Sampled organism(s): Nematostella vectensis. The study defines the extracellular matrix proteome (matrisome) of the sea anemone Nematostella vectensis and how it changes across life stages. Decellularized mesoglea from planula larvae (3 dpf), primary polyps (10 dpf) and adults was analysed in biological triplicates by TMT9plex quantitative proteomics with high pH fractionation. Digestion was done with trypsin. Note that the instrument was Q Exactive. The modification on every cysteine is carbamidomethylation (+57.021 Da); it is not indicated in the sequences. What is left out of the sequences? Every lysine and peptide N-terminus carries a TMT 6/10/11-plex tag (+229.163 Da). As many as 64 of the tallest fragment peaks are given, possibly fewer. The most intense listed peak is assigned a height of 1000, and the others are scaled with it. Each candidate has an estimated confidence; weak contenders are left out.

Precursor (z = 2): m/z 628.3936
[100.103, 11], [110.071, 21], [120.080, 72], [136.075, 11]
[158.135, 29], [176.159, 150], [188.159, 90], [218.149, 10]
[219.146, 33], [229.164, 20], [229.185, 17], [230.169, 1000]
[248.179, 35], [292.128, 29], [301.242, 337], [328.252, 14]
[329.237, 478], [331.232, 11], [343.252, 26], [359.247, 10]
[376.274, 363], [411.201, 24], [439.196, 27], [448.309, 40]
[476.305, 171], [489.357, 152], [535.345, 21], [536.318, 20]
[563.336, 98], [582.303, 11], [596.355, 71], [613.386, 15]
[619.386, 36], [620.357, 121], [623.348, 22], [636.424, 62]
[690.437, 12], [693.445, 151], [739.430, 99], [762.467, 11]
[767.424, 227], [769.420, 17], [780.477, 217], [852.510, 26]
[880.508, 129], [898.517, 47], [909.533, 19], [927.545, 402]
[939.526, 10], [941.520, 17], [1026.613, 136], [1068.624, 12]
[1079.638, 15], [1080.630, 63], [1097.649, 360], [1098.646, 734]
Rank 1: VFSGFIK (very strong, 99%)
Chemical formula: C56[13C]8H100N10[15N]2O13 | Precursor mass error: -1.2 ppm | Share of listed intensity explained: 68% | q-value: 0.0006 | Protein: Actin-related protein 2/3 complex subunit (NEMVEDRAFT_v1g236117, A7SZA7) | Protein positions: 171-177 | Organism: Nematostella vectensis | Measured neutral mass: 1254.773 Da
Matched peaks: 230.17 (intact tag), 329.24 (b_1), 927.55 (y_6), 376.27 (y_1), 301.24 (a_1), 767.42 (b_5), 780.48 (y_5), 476.31 (b_2), 489.36 (y_2), 693.45 (y_4), 880.51 (b_6), 620.36 (b_4), 739.43 (a_5), 563.34 (b_3), 120.08 (F immonium), 636.42 (y_3), 448.31 (a_2), 619.39 (p-H2O++), 292.13 (internal FSG), 439.20 (internal FSGF), 852.51 (a_6), 535.35 (a_3), 909.53 (y_6-H2O), 762.47 (y_5-H2O), 359.25 (y_1-NH3)